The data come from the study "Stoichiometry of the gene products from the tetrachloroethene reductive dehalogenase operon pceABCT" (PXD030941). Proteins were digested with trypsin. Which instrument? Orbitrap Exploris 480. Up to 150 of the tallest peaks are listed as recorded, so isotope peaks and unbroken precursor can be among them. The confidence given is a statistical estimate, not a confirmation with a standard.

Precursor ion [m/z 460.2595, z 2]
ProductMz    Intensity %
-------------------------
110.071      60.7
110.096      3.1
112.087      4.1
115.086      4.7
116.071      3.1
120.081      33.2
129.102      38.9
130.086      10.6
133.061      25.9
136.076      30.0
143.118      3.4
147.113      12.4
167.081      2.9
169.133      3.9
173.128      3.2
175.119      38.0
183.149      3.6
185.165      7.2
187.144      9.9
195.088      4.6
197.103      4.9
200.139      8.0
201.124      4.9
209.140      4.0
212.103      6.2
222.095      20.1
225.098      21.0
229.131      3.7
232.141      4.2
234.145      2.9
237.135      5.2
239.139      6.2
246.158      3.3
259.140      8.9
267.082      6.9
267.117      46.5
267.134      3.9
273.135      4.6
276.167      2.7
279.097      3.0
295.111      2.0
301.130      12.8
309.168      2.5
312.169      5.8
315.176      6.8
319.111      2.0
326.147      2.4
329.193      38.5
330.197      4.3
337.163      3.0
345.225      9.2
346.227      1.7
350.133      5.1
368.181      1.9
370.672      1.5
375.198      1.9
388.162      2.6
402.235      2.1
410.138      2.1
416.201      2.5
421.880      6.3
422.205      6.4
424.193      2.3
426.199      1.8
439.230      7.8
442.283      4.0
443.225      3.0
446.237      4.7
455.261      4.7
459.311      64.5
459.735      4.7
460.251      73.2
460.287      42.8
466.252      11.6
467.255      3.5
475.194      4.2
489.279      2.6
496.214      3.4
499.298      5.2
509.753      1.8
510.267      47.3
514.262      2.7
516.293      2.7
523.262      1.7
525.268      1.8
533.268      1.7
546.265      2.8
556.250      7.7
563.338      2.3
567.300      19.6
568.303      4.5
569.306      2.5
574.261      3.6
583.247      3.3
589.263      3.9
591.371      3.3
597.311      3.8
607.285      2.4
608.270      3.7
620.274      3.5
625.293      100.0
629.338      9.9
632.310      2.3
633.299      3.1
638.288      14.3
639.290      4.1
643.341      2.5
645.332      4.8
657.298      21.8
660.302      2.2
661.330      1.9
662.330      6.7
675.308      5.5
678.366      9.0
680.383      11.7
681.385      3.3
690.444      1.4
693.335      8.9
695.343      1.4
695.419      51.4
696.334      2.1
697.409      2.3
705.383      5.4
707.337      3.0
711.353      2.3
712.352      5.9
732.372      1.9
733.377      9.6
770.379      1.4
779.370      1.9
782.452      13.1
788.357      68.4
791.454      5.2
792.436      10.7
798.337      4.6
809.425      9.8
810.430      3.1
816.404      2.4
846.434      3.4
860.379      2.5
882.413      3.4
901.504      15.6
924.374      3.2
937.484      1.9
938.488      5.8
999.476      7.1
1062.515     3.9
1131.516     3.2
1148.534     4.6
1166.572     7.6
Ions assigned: [(175.12, "y1"), (232.14, "y2"), (329.19, "y3"), (499.30, "y5"), (695.42, "y7"), (782.45, "y8"), (225.10, "b2"), (312.17, "y3-NH3"), (197.10, "a2"), (110.07, "immonium H"), (112.09, "immonium R-NH3"), (330.20, "y3 13C")]
Ranking: {"HSPVGLPGR": 0.99}
Modified residues: none
Monoisotopic mass: 918.5035 Da
Precursor error: +1.0 ppm
Residues whose order the peaks leave open: P3-V4, G5-L6